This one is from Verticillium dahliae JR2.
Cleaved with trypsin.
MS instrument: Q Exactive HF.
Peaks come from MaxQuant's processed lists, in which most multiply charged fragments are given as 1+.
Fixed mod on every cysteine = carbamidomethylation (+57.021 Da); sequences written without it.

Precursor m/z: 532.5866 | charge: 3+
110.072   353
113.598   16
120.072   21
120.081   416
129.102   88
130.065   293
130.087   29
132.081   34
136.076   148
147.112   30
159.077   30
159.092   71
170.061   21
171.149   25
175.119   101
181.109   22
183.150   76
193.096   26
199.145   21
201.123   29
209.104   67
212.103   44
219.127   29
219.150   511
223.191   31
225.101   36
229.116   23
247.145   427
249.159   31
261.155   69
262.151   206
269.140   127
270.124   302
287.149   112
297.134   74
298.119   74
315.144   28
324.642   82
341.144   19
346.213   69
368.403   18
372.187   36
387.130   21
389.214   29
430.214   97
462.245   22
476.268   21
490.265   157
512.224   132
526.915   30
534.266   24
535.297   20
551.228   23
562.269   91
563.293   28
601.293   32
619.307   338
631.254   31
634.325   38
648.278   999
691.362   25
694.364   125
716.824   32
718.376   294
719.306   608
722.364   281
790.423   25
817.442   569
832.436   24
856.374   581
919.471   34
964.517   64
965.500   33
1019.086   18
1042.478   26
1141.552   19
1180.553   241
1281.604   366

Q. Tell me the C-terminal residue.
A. R, arginine.

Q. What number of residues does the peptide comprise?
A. Residues: 14.

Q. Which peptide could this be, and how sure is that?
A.
1) QWTGGPIHAPCESR [99%]

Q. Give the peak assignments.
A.
| m/z | ion |
|---|---|
| 110.072 | immonium H |
| 159.077 | internal TG |
| 159.092 | immonium W |
| 175.119 | y(1) |
| 181.109 | internal HA-CO |
| 209.104 | internal HA |
| 212.103 | internal GGP |
| 262.151 | y(2) |
| 287.149 | a(2) |
| 297.134 | b(2)-H2O |
| 298.119 | b(2)-NH3 |
| 315.144 | b(2) |
| 324.642 | y(5)^2 |
| 430.214 | b(8)-H2O^2 |
| 512.224 | b(5)-H2O |
| 526.915 | p-NH3^3 |
| 551.228 | y(4) |
| 562.269 | y(10)^2 |
| 631.254 | y(5)-NH3 |
| 648.278 | y(5) |
| 722.364 | b(7)-H2O |
| 856.374 | y(7) |
| 1180.553 | y(11) |
| 1281.604 | y(12) |